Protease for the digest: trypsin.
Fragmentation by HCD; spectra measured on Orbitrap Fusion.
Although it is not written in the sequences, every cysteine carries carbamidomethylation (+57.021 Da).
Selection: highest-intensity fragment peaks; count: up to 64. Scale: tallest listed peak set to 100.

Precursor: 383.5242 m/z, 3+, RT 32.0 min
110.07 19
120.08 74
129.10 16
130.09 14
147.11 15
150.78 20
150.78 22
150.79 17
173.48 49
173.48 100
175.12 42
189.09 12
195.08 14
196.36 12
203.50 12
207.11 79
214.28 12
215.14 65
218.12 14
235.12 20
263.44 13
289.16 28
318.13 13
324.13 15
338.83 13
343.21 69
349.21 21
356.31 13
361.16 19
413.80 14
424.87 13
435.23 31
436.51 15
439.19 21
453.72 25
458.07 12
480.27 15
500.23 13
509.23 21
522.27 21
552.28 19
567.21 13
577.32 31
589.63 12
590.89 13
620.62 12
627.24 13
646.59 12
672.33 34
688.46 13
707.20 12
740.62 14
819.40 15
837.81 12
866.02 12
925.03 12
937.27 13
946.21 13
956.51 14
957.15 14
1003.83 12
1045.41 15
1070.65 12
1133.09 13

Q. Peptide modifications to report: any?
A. No.

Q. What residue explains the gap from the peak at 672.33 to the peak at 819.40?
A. The two peaks differ by 147.07; this matches phenylalanine (F), residue mass 147.07.

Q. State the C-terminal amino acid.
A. K, that is, lysine.

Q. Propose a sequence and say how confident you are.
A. LESFADHTTK - very high

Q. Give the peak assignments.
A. 110.07 is immonium H, 120.08 is immonium F, 129.10 is y1-H2O, 130.09 is y1-NH3, 147.11 is y1, 215.14 is a2, 324.13 is internal ADH, 349.21 is y3, 453.72 is y8++, 509.23 is y9-H2O++, 672.33 is y6, 819.40 is y7

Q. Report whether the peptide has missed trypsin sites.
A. None.

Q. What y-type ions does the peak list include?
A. y1, y3, y6, y7 and y8.